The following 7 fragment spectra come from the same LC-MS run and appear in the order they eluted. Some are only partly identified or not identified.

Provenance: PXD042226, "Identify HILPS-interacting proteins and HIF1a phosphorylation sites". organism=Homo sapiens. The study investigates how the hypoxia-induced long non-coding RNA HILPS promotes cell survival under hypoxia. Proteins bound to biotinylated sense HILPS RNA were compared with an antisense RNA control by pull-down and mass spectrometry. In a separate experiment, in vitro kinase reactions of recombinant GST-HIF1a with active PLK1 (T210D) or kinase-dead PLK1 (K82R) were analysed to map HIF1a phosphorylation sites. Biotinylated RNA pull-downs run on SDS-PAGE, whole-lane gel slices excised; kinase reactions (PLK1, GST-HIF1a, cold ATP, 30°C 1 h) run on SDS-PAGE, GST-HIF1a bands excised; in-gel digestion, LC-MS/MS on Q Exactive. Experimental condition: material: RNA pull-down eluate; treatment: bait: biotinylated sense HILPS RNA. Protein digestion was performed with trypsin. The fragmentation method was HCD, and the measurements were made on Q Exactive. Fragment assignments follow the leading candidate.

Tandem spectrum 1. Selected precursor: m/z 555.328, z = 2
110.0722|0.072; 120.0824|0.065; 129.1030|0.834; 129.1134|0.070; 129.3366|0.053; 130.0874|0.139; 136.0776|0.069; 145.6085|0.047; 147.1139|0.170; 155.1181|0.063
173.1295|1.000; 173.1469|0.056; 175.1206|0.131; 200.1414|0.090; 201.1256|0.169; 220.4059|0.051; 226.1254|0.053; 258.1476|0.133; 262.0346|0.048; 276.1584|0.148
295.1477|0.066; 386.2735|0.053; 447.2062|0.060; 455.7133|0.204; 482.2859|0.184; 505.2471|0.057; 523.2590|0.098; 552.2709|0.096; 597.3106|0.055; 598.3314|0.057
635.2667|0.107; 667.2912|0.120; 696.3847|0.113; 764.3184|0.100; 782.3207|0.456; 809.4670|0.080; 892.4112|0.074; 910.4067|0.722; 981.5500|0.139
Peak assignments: y1 = 175.1206 | y4 = 482.2859 | y5 = 597.3106 | y6 = 696.3847 | y7 = 809.4670 | y9 = 981.5500 | b2 = 200.1414 | imm. H = 110.0722 | imm. R = 129.1134
Top candidate: KATLVDHGIR (confidence 90%)
Protein: Acetyl-CoA carboxylase 1 (ACACA, Q13085)
Termini: one end was not made by the enzyme

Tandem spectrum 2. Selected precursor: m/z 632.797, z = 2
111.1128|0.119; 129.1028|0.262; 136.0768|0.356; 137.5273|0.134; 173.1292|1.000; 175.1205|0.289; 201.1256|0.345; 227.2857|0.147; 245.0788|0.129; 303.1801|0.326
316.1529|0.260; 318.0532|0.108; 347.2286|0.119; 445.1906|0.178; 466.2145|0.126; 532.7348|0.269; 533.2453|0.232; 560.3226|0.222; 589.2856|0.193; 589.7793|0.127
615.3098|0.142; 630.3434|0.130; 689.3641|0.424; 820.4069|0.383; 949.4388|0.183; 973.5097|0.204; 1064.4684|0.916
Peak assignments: y1 = 175.1205 | y2 = 303.1801 | y4 = 560.3226 | y5 = 689.3641 | y6 = 820.4069 | y7 = 949.4388 | y8 = 1064.4684 | y8^2 = 532.7348 | y9^2 = 589.2856 | b2 = 201.1256 | b3 = 316.1529 | b4 = 445.1906 | a2 = 173.1292 | internal DE = 245.0788
Top candidate: SLDEMEKQ(+0.98)QR (confidence 85%); alternatively SLDEMEKQQ(+0.98)R (confidence 10%)
Protein: Splicing factor, proline- and glutamine-rich (SFPQ, P23246)

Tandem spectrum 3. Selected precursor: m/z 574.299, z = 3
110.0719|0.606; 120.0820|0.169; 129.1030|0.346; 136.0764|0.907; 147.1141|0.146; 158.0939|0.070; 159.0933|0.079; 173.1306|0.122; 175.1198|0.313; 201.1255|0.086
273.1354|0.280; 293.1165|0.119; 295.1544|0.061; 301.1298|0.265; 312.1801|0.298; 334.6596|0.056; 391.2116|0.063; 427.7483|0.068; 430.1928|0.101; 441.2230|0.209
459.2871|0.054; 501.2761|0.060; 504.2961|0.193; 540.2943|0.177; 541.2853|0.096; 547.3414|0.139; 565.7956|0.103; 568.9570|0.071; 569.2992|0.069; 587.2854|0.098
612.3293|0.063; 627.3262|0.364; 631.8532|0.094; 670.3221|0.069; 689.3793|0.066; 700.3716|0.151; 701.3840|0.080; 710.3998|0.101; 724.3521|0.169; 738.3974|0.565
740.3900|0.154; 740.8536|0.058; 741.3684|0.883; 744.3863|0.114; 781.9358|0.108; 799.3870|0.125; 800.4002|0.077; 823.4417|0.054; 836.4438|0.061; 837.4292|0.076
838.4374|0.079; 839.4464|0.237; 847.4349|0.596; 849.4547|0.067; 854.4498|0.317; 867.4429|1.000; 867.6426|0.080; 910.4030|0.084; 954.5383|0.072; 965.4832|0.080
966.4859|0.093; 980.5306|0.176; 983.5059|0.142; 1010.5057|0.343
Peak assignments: y1 = 175.1198 | y2 = 312.1801 | y3 = 441.2230 | y4 = 540.2943 | y5 = 627.3262 | y6 = 741.3684 | y7 = 854.4498 | y8 = 983.5059 | b3 = 391.2116 | b4 = 504.2961 | b6 = 738.3974 | b7 = 867.4429 | b8 = 980.5306 | y1-17 = 158.0939 | y2-17 = 295.1544 | y7-18 = 836.4438 | y7-17 = 837.4292 | y8-18 = 965.4832 | a6 = 710.3998 | a7 = 839.4464 | internal YE = 293.1165 | internal NSVQ(+0.98) = 430.1928 | imm. H = 110.0719 | imm. Y = 136.0764 | y7-17 13C = 838.4374 | y8-18 13C = 966.4859
Top candidate: RAYIAYELNSVQ(+0.98)HR (confidence 99%)
Protein: Acetyl-CoA carboxylase 1 (ACACA, Q13085)

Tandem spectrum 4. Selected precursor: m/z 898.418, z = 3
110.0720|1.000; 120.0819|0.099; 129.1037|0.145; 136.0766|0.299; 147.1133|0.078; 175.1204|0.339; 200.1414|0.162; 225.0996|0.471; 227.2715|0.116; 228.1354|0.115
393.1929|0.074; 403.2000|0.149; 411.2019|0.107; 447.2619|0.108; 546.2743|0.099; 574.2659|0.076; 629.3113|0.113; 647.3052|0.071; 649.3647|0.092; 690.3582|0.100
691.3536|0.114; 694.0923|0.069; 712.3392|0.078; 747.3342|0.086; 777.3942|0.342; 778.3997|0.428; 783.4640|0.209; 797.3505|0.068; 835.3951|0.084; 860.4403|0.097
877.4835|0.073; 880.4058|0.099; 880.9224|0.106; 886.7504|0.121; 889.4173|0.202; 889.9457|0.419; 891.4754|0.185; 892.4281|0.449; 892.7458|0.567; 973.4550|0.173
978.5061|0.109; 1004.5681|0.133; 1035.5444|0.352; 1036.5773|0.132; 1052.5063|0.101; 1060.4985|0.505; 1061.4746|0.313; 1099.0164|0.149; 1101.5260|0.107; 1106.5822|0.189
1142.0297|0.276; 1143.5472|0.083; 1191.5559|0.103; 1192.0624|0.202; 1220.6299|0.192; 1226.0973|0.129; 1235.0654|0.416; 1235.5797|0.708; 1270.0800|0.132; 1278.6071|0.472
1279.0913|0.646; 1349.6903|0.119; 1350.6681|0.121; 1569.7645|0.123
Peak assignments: y1 = 175.1204 | y5 = 629.3113 | y8 = 973.4550 | y9 = 1101.5260 | y18^2 = 1060.4985 | y19^2 = 1142.0297 | y20^2 = 1191.5559 | y21^2 = 1235.0654 | y22^2 = 1278.6071 | b2 = 225.0996 | b4 = 411.2019 | b5 = 574.2659 | b13^2 = 747.3342 | y22-17^2 = 1270.0800 | b4-18 = 393.1929 | a5 = 546.2743 | parent-18^3 = 892.4281 | parent-17^3 = 892.7458 | imm. H = 110.0720 | imm. Y = 136.0766 | y20^2 13C = 1192.0624
Top candidate: HSSVYPTQEELEAVQNMVSHTER and a sodium ion in place of a proton (+21.982 Da), position not fixed by the fragments (confidence 40%)

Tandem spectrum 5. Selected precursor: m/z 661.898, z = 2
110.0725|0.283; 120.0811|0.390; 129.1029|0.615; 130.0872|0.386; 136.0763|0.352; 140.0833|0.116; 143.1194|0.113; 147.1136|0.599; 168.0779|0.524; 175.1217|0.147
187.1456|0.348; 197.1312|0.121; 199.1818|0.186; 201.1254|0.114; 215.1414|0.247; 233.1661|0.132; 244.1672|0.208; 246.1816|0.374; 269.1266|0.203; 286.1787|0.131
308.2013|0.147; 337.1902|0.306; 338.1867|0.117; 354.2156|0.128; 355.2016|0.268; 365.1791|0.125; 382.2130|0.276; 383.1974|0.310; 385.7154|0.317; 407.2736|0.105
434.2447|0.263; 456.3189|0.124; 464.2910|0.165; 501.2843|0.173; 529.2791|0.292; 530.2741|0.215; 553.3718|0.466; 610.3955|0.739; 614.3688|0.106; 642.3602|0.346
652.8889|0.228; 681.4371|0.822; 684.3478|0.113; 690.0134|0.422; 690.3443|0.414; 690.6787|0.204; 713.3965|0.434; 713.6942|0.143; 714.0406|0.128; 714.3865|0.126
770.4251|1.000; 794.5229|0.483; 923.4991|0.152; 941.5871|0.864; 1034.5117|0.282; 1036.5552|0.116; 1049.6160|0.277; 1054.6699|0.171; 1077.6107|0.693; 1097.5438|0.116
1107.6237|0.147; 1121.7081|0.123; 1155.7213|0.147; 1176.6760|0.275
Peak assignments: y1 = 147.1136 | y2 = 246.1816 | y4 = 456.3189 | y5 = 553.3718 | y6 = 610.3955 | y7 = 681.4371 | y8 = 794.5229 | y9 = 941.5871 | y10 = 1054.6699 | b3 = 269.1266 | b4 = 382.2130 | b5 = 529.2791 | b6 = 642.3602 | b7 = 713.3965 | b8 = 770.4251 | b11 = 1077.6107 | b12 = 1176.6760 | y1-18 = 129.1029 | y1-17 = 130.0872 | b2-18 = 168.0779 | b4-17 = 365.1791 | a4 = 354.2156 | a5 = 501.2843 | a6 = 614.3688 | a11 = 1049.6160 | parent-18^2 = 652.8889 | internal T(-18.01)I = 197.1312 | imm. F = 120.0811
Top candidate: QGT(-18.01)IFLAGPPLVK (confidence 70%)

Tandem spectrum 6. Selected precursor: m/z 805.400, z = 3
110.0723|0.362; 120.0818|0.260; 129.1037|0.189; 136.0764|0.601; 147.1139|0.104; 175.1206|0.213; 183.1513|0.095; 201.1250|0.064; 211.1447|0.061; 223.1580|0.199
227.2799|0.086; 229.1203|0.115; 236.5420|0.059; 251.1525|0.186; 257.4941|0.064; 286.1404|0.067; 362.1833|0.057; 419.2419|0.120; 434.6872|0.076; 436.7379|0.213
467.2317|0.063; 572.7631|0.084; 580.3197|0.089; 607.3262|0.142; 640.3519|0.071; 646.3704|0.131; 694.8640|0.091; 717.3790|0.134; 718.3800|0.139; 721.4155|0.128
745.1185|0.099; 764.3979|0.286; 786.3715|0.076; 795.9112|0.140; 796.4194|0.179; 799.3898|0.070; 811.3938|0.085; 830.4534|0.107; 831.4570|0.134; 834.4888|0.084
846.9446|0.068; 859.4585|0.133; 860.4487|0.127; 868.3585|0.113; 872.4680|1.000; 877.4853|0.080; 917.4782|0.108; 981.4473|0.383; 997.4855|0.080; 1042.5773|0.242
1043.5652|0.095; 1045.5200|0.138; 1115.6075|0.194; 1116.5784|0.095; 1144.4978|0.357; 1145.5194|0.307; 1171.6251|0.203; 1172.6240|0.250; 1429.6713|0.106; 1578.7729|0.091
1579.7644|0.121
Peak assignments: y1 = 175.1206 | y3 = 419.2419 | y5 = 646.3704 | y7 = 872.4680 | y7^2 = 436.7379 | y9 = 1042.5773 | y10 = 1171.6251 | y12^2 = 717.3790 | b7 = 868.3585 | b7^2 = 434.6872 | b8 = 981.4473 | b9 = 1144.4978 | b9^2 = 572.7631 | b14-18^2 = 811.3938 | parent-18^3 = 799.3898 | internal LP-28 = 183.1513 | internal DL-28 = 201.1250 | internal LP = 211.1447 | internal DL = 229.1203 | internal VEG = 286.1404 | imm. H = 110.0723 | imm. F = 120.0818 | imm. Y = 136.0764 | y10 13C = 1172.6240
Top candidate: FEAH(+57.02)PNDLYVEGLPENIPFR (confidence 15%); alternatively FE(+57.02)AHPNDLYVEGLPENIPFR (confidence 10%); alternatively FEAHPND(+57.02)LYVEGLPENIPFR (confidence 5%)

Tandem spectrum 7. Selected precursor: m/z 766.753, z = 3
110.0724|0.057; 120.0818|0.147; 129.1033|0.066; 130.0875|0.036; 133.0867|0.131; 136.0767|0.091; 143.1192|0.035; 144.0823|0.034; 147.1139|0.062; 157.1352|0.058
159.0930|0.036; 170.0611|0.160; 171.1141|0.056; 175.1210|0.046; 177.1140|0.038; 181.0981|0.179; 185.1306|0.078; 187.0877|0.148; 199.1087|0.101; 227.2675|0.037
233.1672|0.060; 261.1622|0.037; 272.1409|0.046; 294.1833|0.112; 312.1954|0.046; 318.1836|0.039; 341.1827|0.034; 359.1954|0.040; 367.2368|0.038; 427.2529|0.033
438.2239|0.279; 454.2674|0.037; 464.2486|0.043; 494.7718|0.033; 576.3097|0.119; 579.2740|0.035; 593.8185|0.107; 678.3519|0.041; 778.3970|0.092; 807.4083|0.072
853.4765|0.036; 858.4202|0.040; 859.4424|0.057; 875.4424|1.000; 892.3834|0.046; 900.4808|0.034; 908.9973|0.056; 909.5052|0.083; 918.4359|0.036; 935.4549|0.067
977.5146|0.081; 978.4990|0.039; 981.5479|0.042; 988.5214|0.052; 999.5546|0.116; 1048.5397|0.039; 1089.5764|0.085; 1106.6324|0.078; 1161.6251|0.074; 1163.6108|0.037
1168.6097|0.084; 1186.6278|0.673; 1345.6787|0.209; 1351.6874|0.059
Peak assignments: y1 = 175.1210 | y6 = 576.3097 | y7 = 778.3970 | y8 = 875.4424 | y8^2 = 438.2239 | y9 = 988.5214 | y9^2 = 494.7718 | y10 = 1089.5764 | y11 = 1186.6278 | y11^2 = 593.8185 | b2 = 185.1306 | b4 = 359.1954 | b11 = 999.5546 | y8-17 = 858.4202 | y11-18 = 1168.6097 | b4-18 = 341.1827 | b5-18 = 454.2674 | b9-18 = 853.4765 | b11-18 = 981.5479 | a2 = 157.1352 | internal VA-28 = 143.1192 | internal VA = 171.1141 | internal PT-18 = 181.0981 | internal PT = 199.1087 | internal IPT-18 = 294.1833 | internal IPT = 312.1954 | imm. W = 159.0930
Top candidate: IASSIVAQTAGIPTLPW(+15.99)SGSGLR (confidence 40%)